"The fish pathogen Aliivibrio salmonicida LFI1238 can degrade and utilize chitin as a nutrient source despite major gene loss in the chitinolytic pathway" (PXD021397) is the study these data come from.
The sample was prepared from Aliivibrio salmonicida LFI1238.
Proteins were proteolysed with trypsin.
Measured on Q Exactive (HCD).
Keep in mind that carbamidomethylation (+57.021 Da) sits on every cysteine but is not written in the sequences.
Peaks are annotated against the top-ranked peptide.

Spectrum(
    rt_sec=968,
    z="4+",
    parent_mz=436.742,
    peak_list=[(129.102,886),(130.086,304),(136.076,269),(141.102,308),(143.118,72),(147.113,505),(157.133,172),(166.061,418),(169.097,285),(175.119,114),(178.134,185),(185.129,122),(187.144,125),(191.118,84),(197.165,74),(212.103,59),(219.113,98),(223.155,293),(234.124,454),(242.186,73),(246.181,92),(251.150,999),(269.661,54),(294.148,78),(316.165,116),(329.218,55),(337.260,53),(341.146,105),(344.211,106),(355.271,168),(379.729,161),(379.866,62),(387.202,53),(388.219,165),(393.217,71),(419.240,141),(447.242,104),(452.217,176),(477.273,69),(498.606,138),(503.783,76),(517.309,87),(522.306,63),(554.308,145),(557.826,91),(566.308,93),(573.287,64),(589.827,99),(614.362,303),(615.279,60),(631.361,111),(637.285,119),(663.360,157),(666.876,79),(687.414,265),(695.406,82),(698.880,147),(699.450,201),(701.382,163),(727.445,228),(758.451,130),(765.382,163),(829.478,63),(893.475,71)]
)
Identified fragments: [(147.113, "y1 +K"), (246.181, "y2 +V"), (393.217, "y3 +M[Oxidation]"), (637.285, "y5 +ED"), (765.382, "y6 +K"), (893.475, "y7 +K"), (447.242, "y7^2"), (503.783, "y8^2 +L"), (554.308, "y9^2 +T"), (589.827, "y10^2 +A"), (663.360, "y11^2 +F"), (698.880, "y12^2 +A"), (498.606, "y13^3 +P"), (251.150, "b2 +LH"), (419.240, "b4 +PA"), (566.308, "b5 +F"), (129.102, "y1-H2O"), (130.086, "y1-NH3"), (329.218, "y3-CH4SO"), (573.287, "y5-CH4SO"), (701.382, "y6-CH4SO"), (829.478, "y7-CH4SO"), (522.306, "y9-CH4SO^2"), (557.826, "y10-CH4SO^2"), (631.361, "y11-CH4SO^2"), (666.876, "y12-CH4SO^2"), (223.155, "a2"), (316.165, "internal PAF"), (387.202, "internal PAFA")]
Match: LHPAFATLKKEDM[Oxidation]VK
Assignment confidence: high
PTMs: oxidation on M13
Chemical formula: C79H130N20O22S
Share of listed intensity explained: 50%
Protein match: Exported protein (VSAL_I0356, B6EL36)
Position in protein: 288-302
Order not shown by the fragments: L1-H2, E11-D12